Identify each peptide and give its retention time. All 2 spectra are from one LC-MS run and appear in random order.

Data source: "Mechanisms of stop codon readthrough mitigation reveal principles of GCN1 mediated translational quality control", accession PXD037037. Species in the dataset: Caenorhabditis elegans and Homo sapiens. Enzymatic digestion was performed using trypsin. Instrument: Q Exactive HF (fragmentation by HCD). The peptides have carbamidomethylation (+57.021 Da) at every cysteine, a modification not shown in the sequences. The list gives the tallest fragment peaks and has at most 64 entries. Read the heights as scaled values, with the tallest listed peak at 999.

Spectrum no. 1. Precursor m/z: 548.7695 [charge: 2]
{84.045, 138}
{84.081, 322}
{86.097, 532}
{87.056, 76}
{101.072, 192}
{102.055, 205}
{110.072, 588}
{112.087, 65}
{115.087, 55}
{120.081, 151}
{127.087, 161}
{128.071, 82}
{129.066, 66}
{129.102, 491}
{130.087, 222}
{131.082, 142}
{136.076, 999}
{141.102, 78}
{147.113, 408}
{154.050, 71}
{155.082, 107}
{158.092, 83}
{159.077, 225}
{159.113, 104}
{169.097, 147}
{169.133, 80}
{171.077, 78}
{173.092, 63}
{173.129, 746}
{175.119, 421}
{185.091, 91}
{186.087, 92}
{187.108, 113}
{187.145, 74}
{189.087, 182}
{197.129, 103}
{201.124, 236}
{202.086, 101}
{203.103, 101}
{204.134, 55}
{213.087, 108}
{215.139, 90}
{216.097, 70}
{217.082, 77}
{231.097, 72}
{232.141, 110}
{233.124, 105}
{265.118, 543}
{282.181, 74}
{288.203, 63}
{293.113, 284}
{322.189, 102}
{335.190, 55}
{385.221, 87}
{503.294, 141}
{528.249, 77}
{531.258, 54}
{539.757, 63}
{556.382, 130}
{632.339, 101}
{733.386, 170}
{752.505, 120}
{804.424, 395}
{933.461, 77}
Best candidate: YEATQ[Deamidated]SQIR
P(correct): 0.98
Identified fragments:
{84.045, 138} "imm. E-H2O"
{84.081, 322} "unknown"
{86.097, 532} "imm. L/I"
{87.056, 76} "unknown"
{101.072, 192} "imm. Q"
{102.055, 205} "imm. E"
{110.072, 588} "unknown"
{112.087, 65} "imm. R-NH3"
{115.087, 55} "unknown"
{120.081, 151} "unknown"
{127.087, 161} "unknown"
{128.071, 82} "unknown"
{129.066, 66} "unknown"
{129.102, 491} "unknown"
{130.087, 222} "unknown"
{131.082, 142} "unknown"
{136.076, 999} "imm. Y"
{141.102, 78} "unknown"
{147.113, 408} "unknown"
{154.050, 71} "unknown"
{155.082, 107} "unknown"
{158.092, 83} "y1-NH3+"
{159.077, 225} "unknown"
{159.113, 104} "unknown"
{169.097, 147} "unknown"
{169.133, 80} "unknown"
{171.077, 78} "unknown"
{173.092, 63} "unknown"
{173.129, 746} "unknown"
{175.119, 421} "y1+"
{185.091, 91} "unknown"
{186.087, 92} "unknown"
{187.108, 113} "unknown"
{187.145, 74} "unknown"
{189.087, 182} "unknown"
{197.129, 103} "unknown"
{201.124, 236} "unknown"
{202.086, 101} "unknown"
{203.103, 101} "unknown"
{204.134, 55} "unknown"
{213.087, 108} "unknown"
{215.139, 90} "unknown"
{216.097, 70} "unknown"
{217.082, 77} "unknown"
{231.097, 72} "unknown"
{232.141, 110} "unknown"
{233.124, 105} "unknown"
{265.118, 543} "a2+"
{282.181, 74} "unknown"
{288.203, 63} "y2+"
{293.113, 284} "b2+"
{322.189, 102} "unknown"
{335.190, 55} "unknown"
{385.221, 87} "unknown"
{503.294, 141} "y4+"
{528.249, 77} "unknown"
{531.258, 54} "unknown"
{539.757, 63} "p-H2O++"
{556.382, 130} "unknown"
{632.339, 101} "y5+"
{733.386, 170} "y6+"
{752.505, 120} "unknown"
{804.424, 395} "y7+"
{933.461, 77} "y8+"
Eluted at 32.2 min

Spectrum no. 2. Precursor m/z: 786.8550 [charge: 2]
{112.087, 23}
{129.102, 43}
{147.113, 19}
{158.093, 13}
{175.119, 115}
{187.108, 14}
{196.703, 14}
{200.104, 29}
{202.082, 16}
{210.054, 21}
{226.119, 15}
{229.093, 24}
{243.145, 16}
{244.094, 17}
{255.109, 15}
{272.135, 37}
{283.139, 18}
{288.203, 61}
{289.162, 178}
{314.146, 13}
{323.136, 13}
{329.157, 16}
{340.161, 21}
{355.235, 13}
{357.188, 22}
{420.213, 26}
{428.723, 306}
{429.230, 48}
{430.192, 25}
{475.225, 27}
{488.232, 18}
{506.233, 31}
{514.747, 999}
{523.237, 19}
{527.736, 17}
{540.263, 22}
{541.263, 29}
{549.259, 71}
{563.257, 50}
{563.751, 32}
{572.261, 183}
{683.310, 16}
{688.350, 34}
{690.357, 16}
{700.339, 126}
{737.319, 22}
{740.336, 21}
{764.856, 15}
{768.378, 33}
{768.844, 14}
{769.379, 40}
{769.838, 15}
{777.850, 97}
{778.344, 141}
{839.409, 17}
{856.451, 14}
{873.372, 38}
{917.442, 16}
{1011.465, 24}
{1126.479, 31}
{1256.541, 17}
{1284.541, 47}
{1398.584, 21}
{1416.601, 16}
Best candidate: VSNEN[Deamidated]GDRPQGENR
P(correct): 0.99
Identified fragments:
{112.087, 23} "imm. R-NH3"
{129.102, 43} "unknown"
{147.113, 19} "unknown"
{158.093, 13} "y1-NH3+"
{175.119, 115} "y1+"
{187.108, 14} "b2+"
{196.703, 14} "unknown"
{200.104, 29} "unknown"
{202.082, 16} "SN internal"
{210.054, 21} "unknown"
{226.119, 15} "PQ internal"
{229.093, 24} "unknown"
{243.145, 16} "unknown"
{244.094, 17} "NE internal"
{255.109, 15} "unknown"
{272.135, 37} "y2-NH3+"
{283.139, 18} "b3-H2O+"
{288.203, 61} "unknown"
{289.162, 178} "y2+"
{314.146, 13} "unknown"
{323.136, 13} "unknown"
{329.157, 16} "GDR internal"
{340.161, 21} "unknown"
{355.235, 13} "unknown"
{357.188, 22} "unknown"
{420.213, 26} "y7-NH3++"
{428.723, 306} "y7++"
{429.230, 48} "unknown"
{430.192, 25} "b4+"
{475.225, 27} "y4+"
{488.232, 18} "unknown"
{506.233, 31} "y9-NH3++"
{514.747, 999} "y9++"
{523.237, 19} "unknown"
{527.736, 17} "unknown"
{540.263, 22} "unknown"
{541.263, 29} "unknown"
{549.259, 71} "unknown"
{563.257, 50} "y10-H2O++"
{563.751, 32} "y10-NH3++"
{572.261, 183} "y10++"
{683.310, 16} "y6-NH3+"
{688.350, 34} "unknown"
{690.357, 16} "unknown"
{700.339, 126} "y6+"
{737.319, 22} "y13++"
{740.336, 21} "unknown"
{764.856, 15} "unknown"
{768.378, 33} "unknown"
{768.844, 14} "unknown"
{769.379, 40} "unknown"
{769.838, 15} "unknown"
{777.850, 97} "p-H2O++"
{778.344, 141} "p-NH3++"
{839.409, 17} "y7-NH3+"
{856.451, 14} "unknown"
{873.372, 38} "b8+"
{917.442, 16} "unknown"
{1011.465, 24} "y9-NH3+"
{1126.479, 31} "y10-NH3+"
{1256.541, 17} "unknown"
{1284.541, 47} "b12+"
{1398.584, 21} "b13+"
{1416.601, 16} "unknown"
Eluted at 11.1 min